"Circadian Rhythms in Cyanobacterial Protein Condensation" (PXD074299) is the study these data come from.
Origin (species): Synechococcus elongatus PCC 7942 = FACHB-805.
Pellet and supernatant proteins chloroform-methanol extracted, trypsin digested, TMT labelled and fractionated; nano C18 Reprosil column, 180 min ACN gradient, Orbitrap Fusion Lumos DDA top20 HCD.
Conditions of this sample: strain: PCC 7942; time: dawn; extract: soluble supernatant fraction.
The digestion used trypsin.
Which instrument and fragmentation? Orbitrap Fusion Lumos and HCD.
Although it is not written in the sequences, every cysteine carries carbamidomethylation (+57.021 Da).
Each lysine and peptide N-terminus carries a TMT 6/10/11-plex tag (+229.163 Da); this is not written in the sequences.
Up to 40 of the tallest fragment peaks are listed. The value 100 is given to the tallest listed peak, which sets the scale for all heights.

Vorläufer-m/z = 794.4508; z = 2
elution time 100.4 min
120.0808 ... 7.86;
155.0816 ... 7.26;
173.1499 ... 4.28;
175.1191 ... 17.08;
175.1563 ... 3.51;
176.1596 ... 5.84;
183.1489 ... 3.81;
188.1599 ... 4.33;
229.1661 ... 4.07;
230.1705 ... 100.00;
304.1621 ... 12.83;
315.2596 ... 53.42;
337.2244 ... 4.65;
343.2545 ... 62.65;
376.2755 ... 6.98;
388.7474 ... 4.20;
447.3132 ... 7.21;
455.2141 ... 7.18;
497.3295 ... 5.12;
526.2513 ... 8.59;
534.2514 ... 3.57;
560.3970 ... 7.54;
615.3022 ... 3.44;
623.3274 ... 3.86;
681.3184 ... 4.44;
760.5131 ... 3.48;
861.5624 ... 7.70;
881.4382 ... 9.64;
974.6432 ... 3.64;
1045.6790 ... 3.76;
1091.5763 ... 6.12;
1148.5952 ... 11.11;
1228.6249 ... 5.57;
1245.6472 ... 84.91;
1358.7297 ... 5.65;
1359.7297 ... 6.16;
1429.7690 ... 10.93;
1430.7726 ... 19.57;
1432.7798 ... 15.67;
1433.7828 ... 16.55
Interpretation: LPGPLSLFTEER
Probability: 99%
Lower-ranked matches: nothing close
Modifications: only the fixed ones
Calculated monoisotopic mass: 1586.8871 Da
Precursor error: -0.0 ppm
Intensity explained: 70%
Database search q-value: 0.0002
Organism: Synechococcus elongatus
Labelled peaks:
immonium F: 120.0808
int. PG: 155.0816
y1+: 175.1191
cleaved tag: 230.1705
y2+: 304.1621
a1+: 315.2596
b1+: 343.2545
b3+: 497.3295
y4+: 534.2514
y11++: 623.3274
y5+: 681.3184
y7+: 881.4382
y9+: 1091.5763
y10+: 1148.5952
y11-NH3+: 1228.6249
y11+: 1245.6472